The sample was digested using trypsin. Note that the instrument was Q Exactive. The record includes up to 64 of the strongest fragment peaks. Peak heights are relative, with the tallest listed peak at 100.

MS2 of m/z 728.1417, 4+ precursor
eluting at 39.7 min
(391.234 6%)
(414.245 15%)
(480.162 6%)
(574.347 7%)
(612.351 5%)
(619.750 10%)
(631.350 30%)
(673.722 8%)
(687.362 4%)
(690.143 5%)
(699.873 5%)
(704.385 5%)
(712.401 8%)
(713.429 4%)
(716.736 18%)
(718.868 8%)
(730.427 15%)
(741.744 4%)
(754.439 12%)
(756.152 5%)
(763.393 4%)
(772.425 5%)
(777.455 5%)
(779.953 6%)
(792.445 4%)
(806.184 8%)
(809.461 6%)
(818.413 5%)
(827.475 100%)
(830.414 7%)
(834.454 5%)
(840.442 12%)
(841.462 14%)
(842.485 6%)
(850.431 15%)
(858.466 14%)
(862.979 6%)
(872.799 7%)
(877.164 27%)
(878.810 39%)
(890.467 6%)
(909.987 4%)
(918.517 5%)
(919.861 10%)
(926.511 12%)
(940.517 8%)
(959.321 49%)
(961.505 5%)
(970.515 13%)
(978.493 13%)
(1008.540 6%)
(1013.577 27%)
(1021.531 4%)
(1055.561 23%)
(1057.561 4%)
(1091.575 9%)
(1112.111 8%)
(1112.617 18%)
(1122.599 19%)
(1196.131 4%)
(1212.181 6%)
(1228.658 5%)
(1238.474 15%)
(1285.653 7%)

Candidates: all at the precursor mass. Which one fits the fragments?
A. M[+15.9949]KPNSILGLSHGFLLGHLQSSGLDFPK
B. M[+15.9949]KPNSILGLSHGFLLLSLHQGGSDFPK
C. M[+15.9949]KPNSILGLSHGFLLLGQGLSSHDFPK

A = M[+15.9949]KPNSILGLSHGFLLGHLQSSGLDFPK.

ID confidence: fairly high
Alternative assignments: MKP[+15.9949]NSILGLSHGFLLGHLQSSGLDFPK - very low
Ions assigned for the leading candidate:
- 391.234: y3
- 687.362: b6
- 699.873: b13^2+
- 741.744: y21^3+
- 763.393: y7
- 840.442: b24^3+
- 841.462: b16^2+
- 850.431: y8
- 858.466: y16^2+
- 878.810: y25^3+
- 909.987: b17^2+
- 961.505: y18-H2O^2+
- 970.515: y18^2+
- 978.493: y9
- 1055.561: y20^2+
- 1057.561: b10
- 1091.575: y10
- 1112.111: y21^2+
- 1112.617: y21^2+ isotope
- 1212.181: y23^2+
- 1285.653: y12